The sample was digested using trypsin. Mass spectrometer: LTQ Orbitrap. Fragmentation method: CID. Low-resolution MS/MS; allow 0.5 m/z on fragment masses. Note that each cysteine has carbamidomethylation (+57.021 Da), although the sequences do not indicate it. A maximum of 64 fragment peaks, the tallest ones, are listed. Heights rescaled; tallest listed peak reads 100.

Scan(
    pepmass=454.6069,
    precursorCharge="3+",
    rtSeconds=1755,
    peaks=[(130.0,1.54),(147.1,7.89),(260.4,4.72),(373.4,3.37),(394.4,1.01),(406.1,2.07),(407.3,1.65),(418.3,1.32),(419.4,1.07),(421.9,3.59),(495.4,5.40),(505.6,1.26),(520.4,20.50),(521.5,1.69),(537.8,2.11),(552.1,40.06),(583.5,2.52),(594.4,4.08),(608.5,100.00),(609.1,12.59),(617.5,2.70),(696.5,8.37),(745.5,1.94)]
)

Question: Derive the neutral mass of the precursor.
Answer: Computed: 1360.799 Da. Method: (m/z − 1.00728) × 3.

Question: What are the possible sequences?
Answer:
* RHLIPGAPFLLQ (99%)

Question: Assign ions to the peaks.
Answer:
y1 +Q 147.1
y2 +L 260.4
b8++ 421.9
b9++ +F 495.4
b10++ +L 552.1
b11++ +L 608.5
b11+++ 406.1
y11-H2O++ 594.4
y4 or b4 520.4

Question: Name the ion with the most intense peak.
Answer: m/z: 608.5 | Ion: b11++ | Description: the first 11 residues (RHLIPGAPFLL), charge 2+

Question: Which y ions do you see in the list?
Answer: y1 and y2.